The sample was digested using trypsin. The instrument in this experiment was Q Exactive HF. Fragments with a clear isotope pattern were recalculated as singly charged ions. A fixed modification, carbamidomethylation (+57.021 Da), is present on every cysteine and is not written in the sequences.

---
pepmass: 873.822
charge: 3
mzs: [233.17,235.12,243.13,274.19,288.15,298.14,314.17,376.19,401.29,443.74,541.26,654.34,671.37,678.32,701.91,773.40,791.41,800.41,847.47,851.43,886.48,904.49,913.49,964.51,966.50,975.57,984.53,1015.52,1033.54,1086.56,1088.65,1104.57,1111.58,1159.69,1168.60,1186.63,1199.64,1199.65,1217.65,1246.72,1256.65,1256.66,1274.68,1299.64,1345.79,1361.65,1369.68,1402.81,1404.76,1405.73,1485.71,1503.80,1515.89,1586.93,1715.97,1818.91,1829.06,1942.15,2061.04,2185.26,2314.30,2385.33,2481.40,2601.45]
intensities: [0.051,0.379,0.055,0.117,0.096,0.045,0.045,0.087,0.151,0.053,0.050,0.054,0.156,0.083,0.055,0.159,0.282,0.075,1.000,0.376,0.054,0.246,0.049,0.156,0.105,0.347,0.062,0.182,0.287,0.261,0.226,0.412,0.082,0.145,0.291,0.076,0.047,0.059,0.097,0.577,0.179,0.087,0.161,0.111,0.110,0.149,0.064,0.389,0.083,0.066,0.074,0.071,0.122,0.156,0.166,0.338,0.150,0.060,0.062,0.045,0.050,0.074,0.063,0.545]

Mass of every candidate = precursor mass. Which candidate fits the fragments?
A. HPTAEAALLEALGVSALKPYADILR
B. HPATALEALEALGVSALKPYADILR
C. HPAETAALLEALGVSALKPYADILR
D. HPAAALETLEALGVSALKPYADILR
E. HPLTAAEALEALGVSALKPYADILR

(C)

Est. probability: 99%
Explained peaks: {"235.12": "b2", "243.13": "internal LE", "288.15": "b3-H2O", "298.14": "internal PAE", "314.17": "internal LEA", "401.29": "y3", "443.74": "b9-H2O++", "541.26": "internal PAETAA", "678.32": "b7", "701.91": "y13++", "773.40": "b8-H2O", "791.41": "b8", "847.47": "y7", "886.48": "b9-H2O", "904.49": "b9", "975.57": "y8", "1015.52": "b10-H2O", "1033.54": "b10", "1086.56": "b11-H2O", "1088.65": "y9", "1104.57": "b11", "1159.69": "y10", "1199.64": "b12-H2O", "1217.65": "b12", "1246.72": "y11", "1256.66": "b13-H2O", "1274.68": "b13", "1345.79": "y12", "1402.81": "y13", "1515.89": "y14", "1586.93": "y15", "1715.97": "y16", "1829.06": "y17", "1942.15": "y18", "2185.26": "y21", "2314.30": "y22", "2385.33": "y23"}